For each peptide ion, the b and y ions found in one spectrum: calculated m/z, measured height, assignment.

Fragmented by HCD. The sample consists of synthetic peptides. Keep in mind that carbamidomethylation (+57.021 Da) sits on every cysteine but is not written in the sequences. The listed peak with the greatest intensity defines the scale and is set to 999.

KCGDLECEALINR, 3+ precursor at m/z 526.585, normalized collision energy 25
175.12 = 31 y1+; 258.17 = 70 y4++; 289.13 = 28 b2+; 289.16 = 280 y2+; 293.69 = 74 y5++; 352.16 = 178 b6++
402.25 = 999 y3+; 432.17 = 146 b7++; 438.22 = 285 y7++; 461.18 = 111 b4+; 496.69 = 212 b8++; 515.33 = 960 y4+
532.21 = 188 b9++; 574.27 = 385 b5+; 586.37 = 978 y5+; 588.75 = 30 b10++; 703.31 = 723 b6+; 715.41 = 454 y6+
863.34 = 202 b7+; 875.44 = 248 y7+; 992.38 = 196 b8+; 1063.42 = 338 b9+; 1176.50 = 77 b10+

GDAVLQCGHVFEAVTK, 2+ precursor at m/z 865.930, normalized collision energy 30
147.11 = 246 y1+; 173.06 = 42 b2+; 244.09 = 999 b3+; 248.16 = 686 y2+; 343.16 = 658 b4+; 347.23 = 138 y3+
418.27 = 269 y4+; 456.25 = 181 b5+; 465.76 = 12 y8++; 547.31 = 131 y5+; 574.28 = 77 y10++; 584.30 = 71 b6+
638.31 = 125 y11++; 657.30 = 75 b12++; 692.82 = 43 b13++; 694.38 = 374 y6+; 694.85 = 417 y12++; 744.39 = 147 y13++
779.91 = 172 y14++; 792.88 = 13 b15++; 793.45 = 201 y7+; 930.50 = 137 y8+; 938.41 = 155 b9+; 987.53 = 375 y9+
1037.48 = 178 b10+; 1147.56 = 546 y10+; 1184.55 = 87 b11+; 1275.61 = 332 y11+; 1313.59 = 122 b12+; 1384.63 = 193 b13+
1388.70 = 413 y12+; 1483.70 = 146 b14+; 1487.77 = 16 y13+; 1584.75 = 15 b15+

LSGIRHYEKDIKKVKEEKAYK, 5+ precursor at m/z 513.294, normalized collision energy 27
147.11 = 120 y1+; 201.12 = 203 b2+; 258.14 = 37 b3+; 310.18 = 28 y2+; 319.68 = 77 y5++; 374.89 = 30 y9+++
381.21 = 52 y3+; 414.23 = 31 b7++; 417.59 = 27 y10+++; 455.28 = 999 y11+++; 480.94 = 90 b12+++; 497.78 = 87 y8++
523.64 = 54 b13+++; 536.32 = 39 y13+++; 542.80 = 41 b9++; 561.83 = 238 y9++; 579.34 = 175 y14+++; 599.36 = 49 b15+++
600.31 = 968 b10++; 625.88 = 88 y10++; 633.69 = 71 y15+++; 642.37 = 139 b16+++; 679.38 = 50 y16+++; 769.11 = 45 y18+++

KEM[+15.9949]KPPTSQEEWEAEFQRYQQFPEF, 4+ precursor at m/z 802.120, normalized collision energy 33
166.09 = 560 y1+; 295.13 = 96 y2+; 392.18 = 999 y3+; 405.18 = 39 b3+; 533.28 = 161 b4+; 539.25 = 141 y4+
586.78 = 46 b10++; 651.31 = 170 b11++; 744.35 = 142 b12++; 750.02 = 36 b18+++; 795.37 = 49 y6+; 795.37 = 49 y12++
804.37 = 39 b19+++; 808.87 = 176 b13++; 844.39 = 116 b14++; 847.06 = 83 b20+++; 908.91 = 58 b15++; 1270.08 = 44 b20++
1334.11 = 52 b21++

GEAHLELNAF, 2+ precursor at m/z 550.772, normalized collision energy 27
166.09 = 563 y1+; 187.07 = 18 b2+; 237.12 = 999 y2+; 351.17 = 15 y3+; 375.69 = 13 b7++; 395.17 = 28 b4+
432.71 = 64 b8++; 468.23 = 66 b9++; 508.25 = 53 b5+; 637.29 = 134 b6+; 750.38 = 153 b7+; 864.42 = 265 b8+
935.46 = 299 b9+

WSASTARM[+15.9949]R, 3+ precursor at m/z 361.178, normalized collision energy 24
175.12 = 22 y1+; 239.63 = 1 y3++; 274.12 = 14 b2+; 275.15 = 10 y4++; 322.15 = 7 y2+; 325.67 = 17 y5++
369.19 = 126 y6++; 404.71 = 261 y7++; 448.22 = 999 y8++; 737.37 = 1 y6+

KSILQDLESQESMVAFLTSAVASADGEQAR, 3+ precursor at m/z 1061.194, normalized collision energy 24
175.12 = 185 y1+; 246.16 = 79 y2+; 374.21 = 106 y3+; 560.28 = 231 y5+; 570.36 = 58 b5+; 675.31 = 310 y6+
679.84 = 115 b12++; 685.39 = 49 b6+; 745.36 = 71 b13++; 746.34 = 330 y7+; 794.90 = 70 b14++; 798.47 = 67 b7+
830.42 = 168 b15++; 833.37 = 659 y8+; 903.95 = 215 b16++; 904.41 = 999 y9+; 927.51 = 88 b8+; 960.49 = 273 b17++
1003.48 = 575 y10+; 1011.02 = 146 b18++; 1074.52 = 355 y11+; 1139.59 = 709 b21++; 1161.55 = 257 y12+; 1375.68 = 100 y14+

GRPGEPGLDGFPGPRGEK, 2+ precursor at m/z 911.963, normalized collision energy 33
147.11 = 58 y1+; 214.13 = 264 b2+; 333.18 = 38 y3+; 368.20 = 20 b4+; 497.25 = 363 b5+; 586.33 = 18 y5+
594.30 = 24 b6+; 643.35 = 14 y6+; 651.32 = 16 b7+; 663.84 = 112 y13++; 740.40 = 195 y7+; 745.88 = 195 b15++
764.40 = 21 b8+; 774.39 = 17 b16++; 805.40 = 152 y16++; 838.91 = 204 b17++; 879.43 = 999 b9+; 883.45 = 38 y17++
887.47 = 38 y8+; 936.45 = 72 b10+; 944.49 = 871 y9+; 1059.52 = 64 y10+; 1083.52 = 147 b11+; 1172.61 = 16 y11+
1180.57 = 24 b12+; 1229.63 = 24 y12+; 1237.60 = 64 b13+; 1326.68 = 386 y13+; 1455.72 = 13 y14+; 1512.74 = 21 y15+
1609.80 = 229 y16+

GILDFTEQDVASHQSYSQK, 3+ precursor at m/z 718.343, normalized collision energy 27
147.11 = 81 y1+; 171.11 = 266 b2+; 275.17 = 32 y2+; 284.20 = 117 b3+; 362.20 = 83 y3+; 399.22 = 293 b4+
439.21 = 42 y7++; 482.73 = 68 y8++; 518.25 = 48 y9++; 525.27 = 19 y4+; 546.29 = 83 b5+; 567.78 = 93 y10++
612.30 = 77 y5+; 625.29 = 93 y11++; 647.34 = 29 b6+; 689.32 = 166 y12++; 740.36 = 115 y6+; 753.84 = 340 y13++
804.37 = 859 y14++; 877.42 = 117 y7+; 877.90 = 831 y15++; 935.42 = 999 y16++; 964.45 = 185 y8+; 991.96 = 193 y17++
1019.47 = 45 b9+; 1035.49 = 163 y9+; 1134.55 = 66 y10+; 1249.58 = 65 y11+